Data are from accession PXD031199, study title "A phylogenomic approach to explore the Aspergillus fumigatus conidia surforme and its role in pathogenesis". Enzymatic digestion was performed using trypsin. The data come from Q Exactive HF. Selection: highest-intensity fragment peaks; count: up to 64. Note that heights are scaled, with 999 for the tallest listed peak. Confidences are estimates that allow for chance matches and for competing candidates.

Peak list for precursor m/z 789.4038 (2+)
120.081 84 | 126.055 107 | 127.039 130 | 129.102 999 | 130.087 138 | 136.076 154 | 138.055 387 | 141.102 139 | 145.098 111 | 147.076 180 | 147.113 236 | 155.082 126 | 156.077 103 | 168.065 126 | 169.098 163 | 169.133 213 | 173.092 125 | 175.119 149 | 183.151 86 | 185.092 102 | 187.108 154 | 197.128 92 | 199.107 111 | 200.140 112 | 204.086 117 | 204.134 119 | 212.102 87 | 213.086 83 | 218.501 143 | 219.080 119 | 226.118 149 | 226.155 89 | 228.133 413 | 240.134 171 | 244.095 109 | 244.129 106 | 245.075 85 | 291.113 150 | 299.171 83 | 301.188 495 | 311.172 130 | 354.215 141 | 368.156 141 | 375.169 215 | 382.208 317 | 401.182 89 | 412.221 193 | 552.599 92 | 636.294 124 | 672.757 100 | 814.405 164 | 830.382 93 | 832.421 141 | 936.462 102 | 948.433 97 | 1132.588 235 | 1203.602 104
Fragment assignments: 147.113 y1, 204.134 y2, 301.188 y3, 936.462 y9, 1132.588 y11, 228.133 b3, 375.169 b4, 129.102 y1-H2O, 130.087 y1-NH3, 187.108 y2-NH3, 412.221 y4-H2O, 311.172 b4-CH4SO, 382.208 b5-CH4SO, 200.140 a3, 136.076 Y immonium
Best match: GGLM(ox)APVGGTYKEPGK
ID confidence: 0.90
Modified residues: oxidation on M4
Molecular formula: C69H112N18O22S
Intensity explained: 43%
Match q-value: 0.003
Precursor neutral mass: 1576.793 Da
Stretches of unproven order: G1-L3, P6-V7, G8-E13